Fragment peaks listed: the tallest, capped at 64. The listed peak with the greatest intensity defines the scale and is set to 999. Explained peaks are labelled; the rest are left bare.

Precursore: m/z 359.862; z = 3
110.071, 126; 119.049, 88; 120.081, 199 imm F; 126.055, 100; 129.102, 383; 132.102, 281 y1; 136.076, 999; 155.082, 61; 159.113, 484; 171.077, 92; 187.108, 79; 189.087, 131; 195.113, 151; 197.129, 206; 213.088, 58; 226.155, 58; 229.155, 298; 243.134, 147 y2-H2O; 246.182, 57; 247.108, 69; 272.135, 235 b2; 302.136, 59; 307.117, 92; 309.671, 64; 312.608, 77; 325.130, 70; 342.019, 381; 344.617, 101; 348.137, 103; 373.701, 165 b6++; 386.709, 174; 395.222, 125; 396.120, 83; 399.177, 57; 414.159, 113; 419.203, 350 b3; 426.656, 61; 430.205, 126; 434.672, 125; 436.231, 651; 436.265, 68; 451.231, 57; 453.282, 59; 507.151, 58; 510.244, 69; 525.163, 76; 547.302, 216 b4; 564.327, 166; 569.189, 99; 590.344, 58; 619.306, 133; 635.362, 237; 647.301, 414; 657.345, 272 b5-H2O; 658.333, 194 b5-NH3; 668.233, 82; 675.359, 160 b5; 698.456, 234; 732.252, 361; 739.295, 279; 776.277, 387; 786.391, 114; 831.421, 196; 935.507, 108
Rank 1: RDFKQAAEL
Probability correct: 99%
Next best: n/a
Theoretical neutral mass: 1076.5615 Da
Intensity explained: 20%
Cleavages seen: 6 of 8
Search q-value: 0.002
Source protein: 26S proteasome non-ATPase regulatory subunit 6 (PSMD6, Q15008)
Location: 192-200
Protein's organism: Homo sapiens
Order taken from the database: R1-D2, A7-E8

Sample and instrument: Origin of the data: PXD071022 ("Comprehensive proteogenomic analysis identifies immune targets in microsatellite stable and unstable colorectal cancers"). The biological source of the sample is Homo sapiens. Sample details: material: primary tumor tissue (large intestine); clinical group: colorectal adenocarcinoma; extract: HLA class I peptides (W6/32 immunoprecipitation). The experiment did not involve protease digestion of the sample. Instrument | Orbitrap Ascend.